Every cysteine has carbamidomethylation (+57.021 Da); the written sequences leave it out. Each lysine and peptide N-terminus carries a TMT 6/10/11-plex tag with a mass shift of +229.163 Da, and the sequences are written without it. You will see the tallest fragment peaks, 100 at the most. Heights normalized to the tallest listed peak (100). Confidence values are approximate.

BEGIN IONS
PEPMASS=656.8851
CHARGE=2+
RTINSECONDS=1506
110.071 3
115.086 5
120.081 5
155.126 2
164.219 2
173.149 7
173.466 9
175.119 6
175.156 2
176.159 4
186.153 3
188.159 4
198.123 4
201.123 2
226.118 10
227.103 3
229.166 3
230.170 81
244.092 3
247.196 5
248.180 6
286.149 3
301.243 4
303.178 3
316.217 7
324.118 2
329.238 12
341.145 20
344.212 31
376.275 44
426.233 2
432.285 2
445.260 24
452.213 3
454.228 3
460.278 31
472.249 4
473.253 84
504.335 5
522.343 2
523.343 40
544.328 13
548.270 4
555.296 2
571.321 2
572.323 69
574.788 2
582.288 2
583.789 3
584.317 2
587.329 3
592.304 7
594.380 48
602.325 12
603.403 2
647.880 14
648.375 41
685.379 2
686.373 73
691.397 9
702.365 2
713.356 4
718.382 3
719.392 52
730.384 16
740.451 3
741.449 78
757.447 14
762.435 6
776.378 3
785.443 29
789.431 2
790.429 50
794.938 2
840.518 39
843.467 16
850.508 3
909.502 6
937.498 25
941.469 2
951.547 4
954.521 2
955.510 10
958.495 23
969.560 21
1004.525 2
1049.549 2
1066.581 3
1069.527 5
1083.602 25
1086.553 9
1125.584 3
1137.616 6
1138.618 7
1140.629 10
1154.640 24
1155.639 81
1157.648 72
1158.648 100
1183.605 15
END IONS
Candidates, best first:
- NEVFAFK (prob. 99%)
Formula: C57[13C]8H99N11[15N]2O15
Precursor mass error: -2.8 ppm
Cleavages seen: 6 of 6
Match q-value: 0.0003
Neutral mass: 1311.756 Da
What each peak is:
120.081 → immonium F
230.170 → intact tag
316.217 → a1
344.212 → b1
376.275 → y1
445.260 → a2
473.253 → b2
523.343 → y2
544.328 → a3
555.296 → b3-NH3
572.323 → b3
594.380 → y3
647.880 → precursor-H2O++
648.375 → precursor-NH3++
691.397 → a4
702.365 → b4-NH3
719.392 → b4
741.449 → y4
762.435 → a5
790.429 → b5
840.518 → y5
909.502 → a6
937.498 → b6
951.547 → y6-H2O
969.560 → y6

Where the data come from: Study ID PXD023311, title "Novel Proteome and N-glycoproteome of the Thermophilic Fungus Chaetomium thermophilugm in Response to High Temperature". The sample under study is from Thermochaetoides thermophila. Experimental condition: strain: CGMCC 3.17990; material: mycelium; medium: CCM medium; time: 3 days growth; temperature: 30, 50 and 55 °C mixed in one TMT set; fraction: 12. Protein cleavage by trypsin. The instrument in this experiment was Q Exactive Plus; ions were fragmented by HCD.